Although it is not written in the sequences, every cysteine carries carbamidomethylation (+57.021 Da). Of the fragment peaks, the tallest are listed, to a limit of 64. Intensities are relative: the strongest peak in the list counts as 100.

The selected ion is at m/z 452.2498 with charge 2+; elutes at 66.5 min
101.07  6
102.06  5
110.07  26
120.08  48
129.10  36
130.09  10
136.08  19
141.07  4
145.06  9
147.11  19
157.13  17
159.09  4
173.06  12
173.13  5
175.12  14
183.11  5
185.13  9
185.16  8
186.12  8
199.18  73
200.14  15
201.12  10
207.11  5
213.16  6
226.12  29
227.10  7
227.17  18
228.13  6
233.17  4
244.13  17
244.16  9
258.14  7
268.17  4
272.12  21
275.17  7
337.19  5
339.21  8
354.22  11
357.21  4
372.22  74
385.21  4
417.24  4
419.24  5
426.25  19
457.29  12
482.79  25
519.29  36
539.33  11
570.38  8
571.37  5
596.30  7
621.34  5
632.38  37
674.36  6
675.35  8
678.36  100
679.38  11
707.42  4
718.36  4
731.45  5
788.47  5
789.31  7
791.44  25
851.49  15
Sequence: N(deam)GVLFPQK
P(correct): 99%
Modifications: deamidation on N1 | Elemental formula: C42H66N10O12 | Calculated monoisotopic mass: 902.4862 Da | Explained intensity: 37% | Bonds covered: 7 of 7 | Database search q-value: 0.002 | Observed mass: 902.485 Da
What each peak is: 101.07 is imm. Q, 120.08 is imm. F, 129.10 is y1-H2O, 130.09 is y1-NH3, 145.06 is a2, 147.11 is y1, 173.06 is b2, 244.13 is a3, 258.14 is y2-NH3, 272.12 is b3, 275.17 is y2, 357.21 is a4, 372.22 is y3, 385.21 is b4, 519.29 is y4, 632.38 is y5, 731.45 is y6, 788.47 is y7

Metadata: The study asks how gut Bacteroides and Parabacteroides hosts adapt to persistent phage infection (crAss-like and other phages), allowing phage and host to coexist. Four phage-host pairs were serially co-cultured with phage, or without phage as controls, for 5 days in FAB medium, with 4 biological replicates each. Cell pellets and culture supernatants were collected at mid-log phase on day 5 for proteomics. Protease for the digest: trypsin. The peptide ions were fragmented by HCD; the mass spectrometer was Orbitrap Exploris 480.